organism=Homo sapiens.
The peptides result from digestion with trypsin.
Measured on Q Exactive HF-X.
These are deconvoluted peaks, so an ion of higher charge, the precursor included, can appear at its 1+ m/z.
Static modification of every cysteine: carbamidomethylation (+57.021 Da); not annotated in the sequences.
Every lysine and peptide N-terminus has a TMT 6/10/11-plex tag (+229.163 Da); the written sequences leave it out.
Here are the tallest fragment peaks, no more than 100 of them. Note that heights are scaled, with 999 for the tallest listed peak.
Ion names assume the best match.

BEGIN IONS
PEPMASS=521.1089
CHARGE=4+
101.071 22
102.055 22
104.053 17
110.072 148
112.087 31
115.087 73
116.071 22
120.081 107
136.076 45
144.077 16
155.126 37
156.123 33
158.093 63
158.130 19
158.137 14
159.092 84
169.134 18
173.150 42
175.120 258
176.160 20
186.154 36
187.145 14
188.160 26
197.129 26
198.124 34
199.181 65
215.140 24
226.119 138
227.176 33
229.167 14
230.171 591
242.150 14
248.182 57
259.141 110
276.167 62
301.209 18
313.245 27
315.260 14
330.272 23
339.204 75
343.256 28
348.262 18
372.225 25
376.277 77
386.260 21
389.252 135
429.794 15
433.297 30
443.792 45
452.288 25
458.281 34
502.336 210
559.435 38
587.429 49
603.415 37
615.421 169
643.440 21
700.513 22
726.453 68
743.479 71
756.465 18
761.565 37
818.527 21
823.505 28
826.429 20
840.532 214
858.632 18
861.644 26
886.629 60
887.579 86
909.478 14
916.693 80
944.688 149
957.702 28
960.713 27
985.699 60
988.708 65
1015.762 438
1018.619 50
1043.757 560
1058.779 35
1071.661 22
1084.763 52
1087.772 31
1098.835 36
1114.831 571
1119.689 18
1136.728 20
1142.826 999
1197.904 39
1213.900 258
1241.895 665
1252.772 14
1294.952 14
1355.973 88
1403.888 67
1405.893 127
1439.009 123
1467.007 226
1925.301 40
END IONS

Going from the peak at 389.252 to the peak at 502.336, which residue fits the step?
Spacing 113.084 -> leucine or isoleucine (L/I), residue mass 113.084.

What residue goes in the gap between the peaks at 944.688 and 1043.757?
The difference is 99.069, which corresponds to valine (V), residue mass 99.068.

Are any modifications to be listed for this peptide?
None.

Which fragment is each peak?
{"175.120": "y(1)", "276.167": "y(2)", "389.252": "y(3)", "502.336": "y(4)", "615.421": "y(5)", "743.479": "y(6)", "840.532": "y(7)", "587.429": "b(1)", "944.688": "b(2)", "1043.757": "b(3)", "1142.826": "b(4)", "1241.895": "b(5)", "1467.007": "b(7)", "158.093": "y(1)-NH3", "259.141": "y(2)-NH3", "372.225": "y(3)-NH3", "726.453": "y(6)-NH3", "823.505": "y(7)-NH3", "559.435": "a(1)", "916.693": "a(2)", "1015.762": "a(3)", "1114.831": "a(4)", "1213.900": "a(5)", "1439.009": "a(7)", "169.134": "int. VP-CO", "187.145": "int. IT-CO", "197.129": "int. VP", "198.124": "int. PQ-CO", "199.181": "int. II-CO", "215.140": "int. IT", "226.119": "int. PQ", "227.176": "int. II", "242.150": "int. QI", "339.204": "int. PQI", "452.288": "int. PQII", "101.071": "Imm-Q", "112.087": "Imm-R-NH3", "230.171": "cleaved tag"}

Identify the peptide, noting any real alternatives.
* KKVVVPQIIITR - 99%